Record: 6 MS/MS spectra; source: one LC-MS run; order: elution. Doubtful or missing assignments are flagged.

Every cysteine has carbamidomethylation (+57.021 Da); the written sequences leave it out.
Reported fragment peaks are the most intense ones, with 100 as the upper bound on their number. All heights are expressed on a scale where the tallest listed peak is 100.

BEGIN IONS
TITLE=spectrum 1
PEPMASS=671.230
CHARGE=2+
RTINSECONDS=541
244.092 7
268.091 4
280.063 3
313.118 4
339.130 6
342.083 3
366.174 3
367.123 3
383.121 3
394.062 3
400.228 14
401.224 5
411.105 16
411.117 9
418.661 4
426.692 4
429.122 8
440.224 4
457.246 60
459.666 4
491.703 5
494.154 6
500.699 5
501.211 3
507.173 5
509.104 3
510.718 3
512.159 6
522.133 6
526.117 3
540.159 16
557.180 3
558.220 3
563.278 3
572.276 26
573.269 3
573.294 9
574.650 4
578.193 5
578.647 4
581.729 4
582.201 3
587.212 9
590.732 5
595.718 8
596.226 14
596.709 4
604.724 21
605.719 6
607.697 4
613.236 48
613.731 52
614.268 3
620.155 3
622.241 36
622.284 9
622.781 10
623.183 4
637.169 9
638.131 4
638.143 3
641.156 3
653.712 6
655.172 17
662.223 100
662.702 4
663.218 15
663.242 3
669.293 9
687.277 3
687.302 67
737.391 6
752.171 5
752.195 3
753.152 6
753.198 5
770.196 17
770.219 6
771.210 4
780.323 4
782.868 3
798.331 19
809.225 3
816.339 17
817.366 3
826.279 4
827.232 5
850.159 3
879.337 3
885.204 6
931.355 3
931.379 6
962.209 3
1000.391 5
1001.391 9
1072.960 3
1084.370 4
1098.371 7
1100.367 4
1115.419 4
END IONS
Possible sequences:
- QDS[+79.9663]DEDDGPQR [firm]
Labelled peaks:
parent-18^2 662.223
y6 687.302
y4 457.246
parent-98^2 622.241
y5 572.276
y7-18 798.331
y7 816.339
b6 770.196
b5 655.172
y3 400.228
y6-18 669.293
b2 244.092
y9 1098.371
b6-17 753.152
b7 885.204
y8 931.379
y9-98 1000.391
b6-18 752.171
y9-98^2 500.699
b5-17 638.131
b3-98 313.118
y4-17 440.224
y10-98 1115.419
y10-98^2 558.220
b4 526.117
b3-17 394.062
b5-98 557.180

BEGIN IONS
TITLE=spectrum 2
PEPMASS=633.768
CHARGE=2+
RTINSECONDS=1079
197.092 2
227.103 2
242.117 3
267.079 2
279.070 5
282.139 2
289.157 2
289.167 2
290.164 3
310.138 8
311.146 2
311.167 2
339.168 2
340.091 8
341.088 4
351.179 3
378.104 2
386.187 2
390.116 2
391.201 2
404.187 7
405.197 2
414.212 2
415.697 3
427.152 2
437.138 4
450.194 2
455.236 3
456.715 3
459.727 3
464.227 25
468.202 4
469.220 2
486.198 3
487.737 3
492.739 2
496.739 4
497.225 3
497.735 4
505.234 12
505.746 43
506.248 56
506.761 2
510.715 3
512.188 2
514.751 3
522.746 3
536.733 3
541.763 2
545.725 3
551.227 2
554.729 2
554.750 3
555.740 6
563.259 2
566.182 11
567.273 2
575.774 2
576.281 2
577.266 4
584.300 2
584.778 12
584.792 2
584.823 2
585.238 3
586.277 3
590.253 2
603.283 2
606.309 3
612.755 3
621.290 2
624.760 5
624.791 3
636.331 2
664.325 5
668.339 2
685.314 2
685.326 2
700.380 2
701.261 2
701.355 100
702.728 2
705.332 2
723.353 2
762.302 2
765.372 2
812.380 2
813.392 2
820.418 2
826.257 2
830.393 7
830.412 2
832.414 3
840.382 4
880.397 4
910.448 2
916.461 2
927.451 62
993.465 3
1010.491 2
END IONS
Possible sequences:
- SAT[+79.9663]PEPVTDNR [good]
Labelled peaks:
y6 701.355
y8 927.451
y9-98^2 505.746
y8^2 464.227
y4 505.234
parent-98^2 584.778
b5 566.182
b3 340.091
y7 830.393
y3 404.187
parent-18^2 624.760
int(T[+79.9663]P) 279.070
b7-98 664.325
b9-98 880.397
b5-98 468.202
b4 437.138
y6^2 351.179
y9-18^2 545.725
y7^2 415.697
int(PE) 227.103
y9-98 1010.491
b8-98 765.372
y10^2 590.253
y9^2 554.729
b4-98 339.168
b7 762.302
y2 289.157
y7-18 812.380

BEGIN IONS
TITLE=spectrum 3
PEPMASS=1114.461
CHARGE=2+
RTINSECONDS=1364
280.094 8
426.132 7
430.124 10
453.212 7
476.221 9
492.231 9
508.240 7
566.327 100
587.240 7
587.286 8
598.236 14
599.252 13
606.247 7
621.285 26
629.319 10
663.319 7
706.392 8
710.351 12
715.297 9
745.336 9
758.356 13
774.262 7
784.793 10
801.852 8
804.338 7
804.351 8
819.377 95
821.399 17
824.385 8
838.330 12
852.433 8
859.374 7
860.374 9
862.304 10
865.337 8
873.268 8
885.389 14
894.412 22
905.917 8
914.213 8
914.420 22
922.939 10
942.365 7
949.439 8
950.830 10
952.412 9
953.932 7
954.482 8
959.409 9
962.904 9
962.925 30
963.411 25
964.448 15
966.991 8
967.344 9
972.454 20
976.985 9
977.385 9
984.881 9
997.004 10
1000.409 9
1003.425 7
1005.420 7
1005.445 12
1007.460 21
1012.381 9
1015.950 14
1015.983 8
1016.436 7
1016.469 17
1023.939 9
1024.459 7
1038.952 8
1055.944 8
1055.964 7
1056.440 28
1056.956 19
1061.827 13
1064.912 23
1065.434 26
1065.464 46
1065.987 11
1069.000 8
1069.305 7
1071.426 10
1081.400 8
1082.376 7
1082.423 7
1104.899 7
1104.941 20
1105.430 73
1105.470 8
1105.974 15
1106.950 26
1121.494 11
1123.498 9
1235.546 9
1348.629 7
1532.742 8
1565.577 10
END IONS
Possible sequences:
- SDTPQS[+79.9663]PSLNSSQPTNSADSK [fair]
- S[+79.9663]DTPQSPSLNSSQPTNSADSK [speculative]
- SDT[+79.9663]PQSPSLNSSQPTNSADSK [speculative]
The peaks do not settle the modification site.
Labelled peaks, taking the likeliest candidate:
y8 819.377
parent-98^2 1065.464
y18^2 962.925
y6 621.285
y10-18 1016.469
y19-98^2 964.448
parent-17^2 1105.974
b6-98 598.236
y15-17^2 758.356
y11 1121.494
b8-18 862.304
y12 1235.546
parent-18^2 1105.470
y15 1532.742
y13 1348.629

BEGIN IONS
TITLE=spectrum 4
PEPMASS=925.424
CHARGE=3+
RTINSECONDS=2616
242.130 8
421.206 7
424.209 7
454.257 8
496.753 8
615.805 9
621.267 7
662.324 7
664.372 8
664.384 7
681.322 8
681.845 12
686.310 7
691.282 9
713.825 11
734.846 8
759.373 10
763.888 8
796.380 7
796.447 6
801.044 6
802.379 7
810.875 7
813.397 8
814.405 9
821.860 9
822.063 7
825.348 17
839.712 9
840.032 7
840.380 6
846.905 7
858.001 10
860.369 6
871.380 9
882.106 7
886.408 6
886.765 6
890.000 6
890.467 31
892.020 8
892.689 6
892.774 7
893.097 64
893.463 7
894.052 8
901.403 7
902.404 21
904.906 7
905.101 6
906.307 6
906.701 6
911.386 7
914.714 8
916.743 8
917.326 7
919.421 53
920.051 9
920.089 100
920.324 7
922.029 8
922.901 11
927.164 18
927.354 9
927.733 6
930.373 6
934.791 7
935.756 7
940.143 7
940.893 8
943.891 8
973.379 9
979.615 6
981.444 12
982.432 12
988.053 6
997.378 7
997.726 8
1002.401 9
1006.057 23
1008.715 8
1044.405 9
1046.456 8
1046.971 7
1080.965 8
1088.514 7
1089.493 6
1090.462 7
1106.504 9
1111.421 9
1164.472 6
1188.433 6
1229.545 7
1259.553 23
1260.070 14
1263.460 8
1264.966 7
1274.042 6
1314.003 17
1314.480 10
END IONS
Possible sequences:
- EKPELSEPSHLNGPSS[+79.9663]DPEAAFLSR [speculative]
- EKPELSEPS[+79.9663]HLNGPSSDPEAAFLSR [speculative]
- EKPELSEPSHLNGPS[+79.9663]SDPEAAFLSR [speculative]
The peaks do not settle the modification site.
Labelled peaks, taking the likeliest candidate:
parent-18^3 919.421
y8 890.467
y11 1259.553
y18^2 981.444
b18-18^2 982.432
y23^3 839.712
b11-17^2 615.805
b7 813.397
y20-17^2 1080.965
y6 664.372
y11-18^2 621.267
b7-17 796.380
parent-98^3 892.774
y20^2 1089.493

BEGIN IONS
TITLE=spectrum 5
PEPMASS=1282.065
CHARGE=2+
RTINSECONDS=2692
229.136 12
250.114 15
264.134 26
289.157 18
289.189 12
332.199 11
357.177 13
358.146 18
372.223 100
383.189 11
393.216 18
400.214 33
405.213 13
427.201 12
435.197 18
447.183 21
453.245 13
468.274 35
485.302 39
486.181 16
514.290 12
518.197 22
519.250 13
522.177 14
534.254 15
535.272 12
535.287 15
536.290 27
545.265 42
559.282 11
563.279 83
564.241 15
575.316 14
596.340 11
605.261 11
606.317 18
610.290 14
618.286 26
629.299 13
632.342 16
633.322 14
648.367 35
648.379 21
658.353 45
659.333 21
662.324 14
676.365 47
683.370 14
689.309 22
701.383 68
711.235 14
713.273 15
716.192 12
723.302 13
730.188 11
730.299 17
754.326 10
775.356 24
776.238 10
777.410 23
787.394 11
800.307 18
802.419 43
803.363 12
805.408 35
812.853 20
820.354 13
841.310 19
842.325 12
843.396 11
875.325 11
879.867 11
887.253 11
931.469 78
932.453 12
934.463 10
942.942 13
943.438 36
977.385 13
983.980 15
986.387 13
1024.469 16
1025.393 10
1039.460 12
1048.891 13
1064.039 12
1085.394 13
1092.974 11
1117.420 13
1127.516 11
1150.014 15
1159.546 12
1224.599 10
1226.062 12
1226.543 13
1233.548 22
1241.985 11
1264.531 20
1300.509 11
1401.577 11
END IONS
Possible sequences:
- TAVQYIESS[+79.9663]DSEEIETSELPQK [speculative]
- TAVQYIES[+79.9663]SDSEEIETSELPQK [speculative]
- TAVQYIESSDS[+79.9663]EEIETSELPQK [speculative]
The peaks do not settle the modification site.
Labelled peaks, taking the likeliest candidate:
y3 372.223
b5 563.279
y8 931.469
y6 701.383
b6 676.365
b6-18 658.353
y7 802.419
b5-18 545.265
y4 485.302
y4-17 468.274
b7 805.408
a6 648.367
b4 400.214
a7 777.410
b6-17 659.333
int(QYIE) 534.254
a5 535.287
y6-18 683.370
int(QYI) 405.213
y5-18 596.340
y15^2 879.867
b7-18 787.394
b4-17 383.189

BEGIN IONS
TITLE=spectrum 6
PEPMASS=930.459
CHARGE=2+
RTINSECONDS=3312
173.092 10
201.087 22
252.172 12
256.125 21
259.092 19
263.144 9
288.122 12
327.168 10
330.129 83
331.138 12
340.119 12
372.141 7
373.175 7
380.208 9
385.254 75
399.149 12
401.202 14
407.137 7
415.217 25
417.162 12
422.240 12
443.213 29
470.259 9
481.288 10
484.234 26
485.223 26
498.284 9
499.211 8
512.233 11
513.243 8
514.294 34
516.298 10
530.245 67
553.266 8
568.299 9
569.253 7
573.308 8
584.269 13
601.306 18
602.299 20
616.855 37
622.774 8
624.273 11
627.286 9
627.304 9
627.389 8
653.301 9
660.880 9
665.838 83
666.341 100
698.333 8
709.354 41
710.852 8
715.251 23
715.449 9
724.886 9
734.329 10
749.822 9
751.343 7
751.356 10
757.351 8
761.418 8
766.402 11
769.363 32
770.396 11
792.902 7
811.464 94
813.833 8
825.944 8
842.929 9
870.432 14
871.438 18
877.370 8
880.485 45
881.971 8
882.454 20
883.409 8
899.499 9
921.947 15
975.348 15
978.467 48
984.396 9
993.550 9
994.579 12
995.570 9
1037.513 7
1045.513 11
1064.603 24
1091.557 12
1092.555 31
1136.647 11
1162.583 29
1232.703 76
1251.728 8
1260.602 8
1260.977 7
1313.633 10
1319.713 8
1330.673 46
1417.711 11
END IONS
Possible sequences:
- AEELSPAALS[+79.9663]PSLEPIR [firm]
Labelled peaks:
y12^2 13C 666.341
y7 811.464
y12^2 665.838
b3 330.129
y12-98 1232.703
y3 385.254
b5 530.245
y8 978.467
y12 1330.673
y8-98 880.485
y13^2 709.354
y12-98^2 616.855
y4 514.294
b8 769.363
y10 1162.583
b4 443.213
a4 415.217
y10-98 1064.603
b2 201.087
b9 882.454
int(EE) 259.092
parent-17^2 921.947
y9 1091.557
b5-18 512.233
y13 1417.711
b8-18 751.356
a2 173.092
y12-17 1313.633
int(SPAA) 327.168
b6 627.304
b7 698.333
y13-98 1319.713
y5 627.389

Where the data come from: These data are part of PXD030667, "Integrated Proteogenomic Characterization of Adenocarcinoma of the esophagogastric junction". The sample was taken from Homo sapiens. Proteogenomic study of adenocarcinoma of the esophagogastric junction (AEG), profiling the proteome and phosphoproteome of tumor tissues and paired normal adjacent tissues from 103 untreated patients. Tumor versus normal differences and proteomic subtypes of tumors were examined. The proteins were cleaved with trypsin. Acquisition instrument: autoflex.